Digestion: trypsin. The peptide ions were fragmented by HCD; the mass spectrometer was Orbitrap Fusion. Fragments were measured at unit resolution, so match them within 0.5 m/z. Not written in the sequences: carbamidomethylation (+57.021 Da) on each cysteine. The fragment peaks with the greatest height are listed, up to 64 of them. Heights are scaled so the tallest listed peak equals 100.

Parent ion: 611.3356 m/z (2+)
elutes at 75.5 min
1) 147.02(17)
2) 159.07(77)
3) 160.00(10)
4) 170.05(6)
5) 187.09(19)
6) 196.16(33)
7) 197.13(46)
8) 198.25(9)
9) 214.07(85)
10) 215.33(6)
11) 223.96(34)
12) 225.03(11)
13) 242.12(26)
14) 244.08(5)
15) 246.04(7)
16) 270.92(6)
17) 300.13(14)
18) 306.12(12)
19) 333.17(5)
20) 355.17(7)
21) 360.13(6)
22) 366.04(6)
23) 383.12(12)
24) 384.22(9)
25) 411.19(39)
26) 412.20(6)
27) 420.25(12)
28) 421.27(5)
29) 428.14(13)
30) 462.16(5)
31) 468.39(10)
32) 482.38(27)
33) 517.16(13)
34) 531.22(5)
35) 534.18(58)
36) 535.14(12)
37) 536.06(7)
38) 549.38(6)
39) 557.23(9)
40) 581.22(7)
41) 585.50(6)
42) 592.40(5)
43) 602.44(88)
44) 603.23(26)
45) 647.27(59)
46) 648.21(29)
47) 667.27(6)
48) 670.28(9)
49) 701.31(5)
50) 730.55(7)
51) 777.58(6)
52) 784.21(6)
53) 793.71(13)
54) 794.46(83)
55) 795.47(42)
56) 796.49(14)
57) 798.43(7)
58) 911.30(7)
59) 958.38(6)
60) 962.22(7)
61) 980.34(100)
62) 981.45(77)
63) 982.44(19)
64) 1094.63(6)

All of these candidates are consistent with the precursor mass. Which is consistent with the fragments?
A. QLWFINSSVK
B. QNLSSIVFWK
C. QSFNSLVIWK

A, namely QLWFINSSVK.

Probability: 99%
Peak assignments: 980.34 = y8; 602.44 = parent-H2O^2; 214.07 = a2; 794.46 = y7; 981.45 = y8+i; 159.07 = imm(W); 647.27 = y6; 534.18 = y5; 795.47 = y7+i; 411.19 = b3-NH3; 223.96 = b2-H2O; 648.21 = y6+i; 242.12 = b2; 147.02 = y1; 428.14 = b3; 517.16 = y5-NH3; 535.14 = y5+i; 420.25 = y4; 557.23 = b4-H2O; 670.28 = b5-H2O; 246.04 = y2; 958.38 = b8-H2O; 412.20 = b3-NH3+i; 333.17 = y3